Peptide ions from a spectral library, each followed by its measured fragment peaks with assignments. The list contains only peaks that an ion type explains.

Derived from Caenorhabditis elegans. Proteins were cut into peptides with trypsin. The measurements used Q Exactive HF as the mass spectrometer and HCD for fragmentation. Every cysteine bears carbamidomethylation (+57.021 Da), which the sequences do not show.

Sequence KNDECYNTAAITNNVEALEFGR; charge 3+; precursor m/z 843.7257
215.140, 11 = int IT
232.140, 14 = y2
330.142, 12 = int TNN
379.210, 14 = y3
504.196, 14 = b8-H2O++
508.250, 21 = y4
513.202, 13 = b8++
513.708, 15 = b8++ isotope
539.720, 14 = b9-H2O++
692.374, 39 = y6
821.412, 100 = y7
920.488, 37 = y8
1034.526, 16 = y9
1148.567, 19 = y10
1167.475, 49 = b10
1249.614, 53 = y11
Confidence: confident